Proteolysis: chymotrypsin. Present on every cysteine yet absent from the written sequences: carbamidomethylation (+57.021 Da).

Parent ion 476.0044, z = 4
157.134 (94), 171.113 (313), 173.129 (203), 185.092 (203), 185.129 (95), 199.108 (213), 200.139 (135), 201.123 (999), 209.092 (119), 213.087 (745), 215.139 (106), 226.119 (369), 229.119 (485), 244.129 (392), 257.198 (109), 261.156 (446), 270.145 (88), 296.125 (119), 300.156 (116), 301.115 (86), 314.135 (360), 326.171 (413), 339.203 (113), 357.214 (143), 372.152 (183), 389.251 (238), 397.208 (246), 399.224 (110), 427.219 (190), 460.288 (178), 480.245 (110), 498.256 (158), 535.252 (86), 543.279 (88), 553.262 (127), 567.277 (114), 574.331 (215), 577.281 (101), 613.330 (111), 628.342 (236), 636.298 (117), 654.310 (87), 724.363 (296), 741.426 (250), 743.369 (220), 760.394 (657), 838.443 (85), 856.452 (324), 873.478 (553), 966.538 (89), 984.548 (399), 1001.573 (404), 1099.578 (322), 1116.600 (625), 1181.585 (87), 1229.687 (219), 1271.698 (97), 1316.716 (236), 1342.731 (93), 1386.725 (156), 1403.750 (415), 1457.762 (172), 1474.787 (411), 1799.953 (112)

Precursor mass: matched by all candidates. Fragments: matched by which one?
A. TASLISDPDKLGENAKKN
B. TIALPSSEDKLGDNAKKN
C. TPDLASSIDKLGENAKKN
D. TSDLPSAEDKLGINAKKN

Option C. Matched ions (b and y): 9 for A, 6 for B, 17 for C and 6 for D.

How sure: confident
Annotation:
261.156,y2
389.251,y3
460.288,y4
574.331,y5
760.394,y7
873.478,y8
1001.573,y9
1116.600,y10
1229.687,y11
1316.716,y12
1403.750,y13
1474.787,y14
1799.953,y17
199.108,b2
314.135,b3
427.219,b4
498.256,b5
244.129,y2-NH3
743.369,y7-NH3
856.452,y8-NH3
984.548,y9-NH3
1099.578,y10-NH3
1386.725,y13-NH3
1457.762,y14-NH3
296.125,b3-H2O
480.245,b5-H2O
567.277,b6-H2O
654.310,b7-H2O
171.113,a2
399.224,a4
157.134,int(LA-CO)
173.129,int(SI-CO)
185.092,int(PD-CO)
185.129,int(LA)
200.139,int(AK)
201.123,int(SI)
213.087,int(PD)
229.119,int(DL)
257.198,int(KK)
300.156,int(DLA)
301.115,int(GEN)
326.171,int(PDL)
357.214,int(IDK)
372.152,int(GENA)
397.208,int(PDLA)